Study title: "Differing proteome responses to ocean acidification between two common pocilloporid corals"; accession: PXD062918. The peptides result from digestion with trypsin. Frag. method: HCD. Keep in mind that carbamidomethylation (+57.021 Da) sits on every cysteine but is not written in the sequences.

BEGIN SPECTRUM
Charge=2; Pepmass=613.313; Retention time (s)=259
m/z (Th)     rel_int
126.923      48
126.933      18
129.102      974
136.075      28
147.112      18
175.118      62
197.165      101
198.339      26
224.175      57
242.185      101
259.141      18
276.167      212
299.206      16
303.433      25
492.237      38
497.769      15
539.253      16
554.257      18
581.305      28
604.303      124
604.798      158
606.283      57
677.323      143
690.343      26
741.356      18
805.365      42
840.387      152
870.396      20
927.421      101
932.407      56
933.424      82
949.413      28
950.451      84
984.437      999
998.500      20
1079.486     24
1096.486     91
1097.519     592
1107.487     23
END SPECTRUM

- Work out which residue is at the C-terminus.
  Arginine, i.e. R.

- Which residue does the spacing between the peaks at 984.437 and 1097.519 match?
  Peak-to-peak difference 113.082; matches leucine or isoleucine (L/I), residue mass 113.084.

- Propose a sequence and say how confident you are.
  1. KLGSYANSETR 0.99

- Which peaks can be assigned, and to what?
  136.075 (imm Y), 175.118 (y1), 224.175 (b2-18), 242.185 (b2), 259.141 (y2-17), 276.167 (y2), 299.206 (b3), 492.237 (y4), 604.303 (precursor-18^2), 604.798 (precursor-17^2), 606.283 (y5), 677.323 (y6), 840.387 (y7), 927.421 (y8), 933.424 (b9-17), 950.451 (b9), 984.437 (y9), 1097.519 (y10)

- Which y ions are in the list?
  y1, y2, y4, y5, y6, y7, y8, y9 and y10.